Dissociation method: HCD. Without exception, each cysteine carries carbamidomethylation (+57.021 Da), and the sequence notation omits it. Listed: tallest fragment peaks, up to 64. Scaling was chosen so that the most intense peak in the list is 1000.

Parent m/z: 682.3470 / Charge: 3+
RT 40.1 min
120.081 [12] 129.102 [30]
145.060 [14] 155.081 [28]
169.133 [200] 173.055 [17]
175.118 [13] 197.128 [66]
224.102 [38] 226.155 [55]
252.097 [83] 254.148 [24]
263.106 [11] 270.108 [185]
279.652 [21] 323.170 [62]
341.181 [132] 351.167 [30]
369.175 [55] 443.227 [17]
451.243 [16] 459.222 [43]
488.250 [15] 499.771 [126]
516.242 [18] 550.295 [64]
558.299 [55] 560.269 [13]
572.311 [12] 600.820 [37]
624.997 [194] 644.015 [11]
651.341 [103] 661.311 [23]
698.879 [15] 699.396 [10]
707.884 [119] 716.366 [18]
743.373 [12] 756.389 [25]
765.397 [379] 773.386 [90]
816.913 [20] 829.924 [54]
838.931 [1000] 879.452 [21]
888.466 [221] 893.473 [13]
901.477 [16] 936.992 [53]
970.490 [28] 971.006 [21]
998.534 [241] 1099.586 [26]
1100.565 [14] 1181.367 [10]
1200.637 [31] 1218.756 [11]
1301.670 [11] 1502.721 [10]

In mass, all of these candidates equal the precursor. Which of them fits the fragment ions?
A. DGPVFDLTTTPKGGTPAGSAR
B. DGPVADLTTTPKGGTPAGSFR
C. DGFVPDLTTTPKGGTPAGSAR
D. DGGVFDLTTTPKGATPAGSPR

The answer is DGPVFDLTTTPKGGTPAGSAR, option A. b and y ions matched: 24 for A, 7 for B, 20 for C and 4 for D.

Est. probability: 99%
Identified fragments:
120.081  Imm-F
145.060  a2
155.081  internal-GP
169.133  internal-PV-CO
173.055  b2
175.118  y1
197.128  internal-PV
226.155  internal-PK
252.097  b3-H2O
254.148  internal-GPV
270.108  b3
279.652  y6++
341.181  a4
351.167  b4-H2O
369.175  b4
451.243  y10++
459.222  internal-PVFD
488.250  a5
499.771  y11++
516.242  b5
550.295  y12++
558.299  y6
600.820  y13++
624.997  y19+++
651.341  y14++
698.879  y15-H2O++
707.884  y15++
716.366  y8
756.389  y16-H2O++
765.397  y16++
773.386  y9
829.924  y17-H2O++
838.931  y17++
879.452  y18-H2O++
888.466  y18++
901.477  y10
936.992  y19++
998.534  y11
1099.586  y12
1200.637  y13
1301.670  y14